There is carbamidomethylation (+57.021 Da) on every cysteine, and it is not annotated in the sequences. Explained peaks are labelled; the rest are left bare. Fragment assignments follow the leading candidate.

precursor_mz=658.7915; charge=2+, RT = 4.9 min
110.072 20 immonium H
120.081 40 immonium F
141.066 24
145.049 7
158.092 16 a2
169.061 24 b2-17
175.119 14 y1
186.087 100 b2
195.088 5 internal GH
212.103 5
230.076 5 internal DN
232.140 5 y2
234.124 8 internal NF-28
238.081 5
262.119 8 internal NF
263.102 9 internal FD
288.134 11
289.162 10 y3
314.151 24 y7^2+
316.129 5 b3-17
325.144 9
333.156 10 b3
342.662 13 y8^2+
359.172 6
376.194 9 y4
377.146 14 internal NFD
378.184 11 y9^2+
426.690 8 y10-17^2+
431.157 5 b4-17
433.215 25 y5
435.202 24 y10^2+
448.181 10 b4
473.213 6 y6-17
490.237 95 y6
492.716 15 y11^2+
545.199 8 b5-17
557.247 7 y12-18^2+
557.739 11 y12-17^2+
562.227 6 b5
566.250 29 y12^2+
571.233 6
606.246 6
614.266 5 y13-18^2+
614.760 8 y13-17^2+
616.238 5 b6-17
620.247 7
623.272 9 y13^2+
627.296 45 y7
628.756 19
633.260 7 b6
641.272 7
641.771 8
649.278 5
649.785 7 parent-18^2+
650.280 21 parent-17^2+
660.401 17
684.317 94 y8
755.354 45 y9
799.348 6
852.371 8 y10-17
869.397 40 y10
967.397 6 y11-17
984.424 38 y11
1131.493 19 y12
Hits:
* ANFDNAGHGGSGGR [99%]
Chemical formula: C52H77N21O20 | Bonds covered: 13 of 13 | Measured neutral mass: 1315.568 Da

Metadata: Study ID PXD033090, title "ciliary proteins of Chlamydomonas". Organism: Chlamydomonas reinhardtii. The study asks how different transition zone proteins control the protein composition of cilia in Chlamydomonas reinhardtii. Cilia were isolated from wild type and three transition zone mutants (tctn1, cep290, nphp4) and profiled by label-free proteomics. Conditions of this sample: strain: 21gr (CC-1690, mt+); genotype: wild type; material: cilia. Peptides were generated by digestion with trypsin. The peptide ions were fragmented by HCD; the mass spectrometer was Q Exactive HF.